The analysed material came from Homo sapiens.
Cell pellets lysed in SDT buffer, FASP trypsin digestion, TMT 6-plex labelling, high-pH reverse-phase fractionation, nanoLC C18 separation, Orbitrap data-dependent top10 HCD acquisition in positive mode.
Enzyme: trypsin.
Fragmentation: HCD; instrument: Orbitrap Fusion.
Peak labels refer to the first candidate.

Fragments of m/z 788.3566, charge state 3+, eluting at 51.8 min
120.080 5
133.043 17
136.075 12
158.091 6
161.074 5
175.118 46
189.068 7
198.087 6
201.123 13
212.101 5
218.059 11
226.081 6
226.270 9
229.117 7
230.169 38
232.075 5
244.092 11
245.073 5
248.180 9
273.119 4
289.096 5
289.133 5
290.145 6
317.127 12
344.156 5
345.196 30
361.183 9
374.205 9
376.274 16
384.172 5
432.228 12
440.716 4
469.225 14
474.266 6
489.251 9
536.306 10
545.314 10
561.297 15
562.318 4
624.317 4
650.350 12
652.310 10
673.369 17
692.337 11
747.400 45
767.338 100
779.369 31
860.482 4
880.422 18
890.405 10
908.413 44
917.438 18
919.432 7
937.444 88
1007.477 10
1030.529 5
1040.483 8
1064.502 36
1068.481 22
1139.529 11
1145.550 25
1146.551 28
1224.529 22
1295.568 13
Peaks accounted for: 175.118: y1 | 290.145: y2 | 361.183: y3 | 474.266: y4 | 561.297: y5 | 692.337: y6 | 779.369: y7 | 908.413: y8 | 1007.477: y9 | 1064.502: y10 | 1224.529: y11 | 1295.568: y12 | 345.196: b1 | 489.251: b3 | 652.310: b4 | 767.338: b5 | 880.422: b6 | 937.444: b7 | 1068.481: b8 | 1139.529: b9 | 158.091: y1-NH3 | 273.119: y2-NH3 | 344.156: y3-NH3 | 890.405: y8-H2O | 919.432: b7-H2O | 624.317: a4 | 1040.483: a8 | 161.074: GM-CO internal | 189.068: GM internal | 201.123: SL internal | 218.059: C(cam)G internal | 229.117: DI internal | 232.075: AC(cam) internal | 289.096: AC(cam)G internal | 317.127: C(cam)GV internal | 133.043: immonium C(cam) | 136.075: immonium Y | 230.169: intact tag
Shortlist:
* (tmt)-N(deam)GSYDIGMAC(cam)GVESMSLADR	secure, 98%
Modified residues: a TMT 6/10/11-plex tag on the N-terminus, deamidation on N1 and carbamidomethylation on C10 | Theoretical neutral mass: 2362.0442 Da | Precursor mass error: +1.6 ppm | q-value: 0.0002 | From protein: 3-ketoacyl-CoA thiolase, peroxisomal (ACAA1, P09110) | Location: 139-158 | Observed mass: 2362.048 Da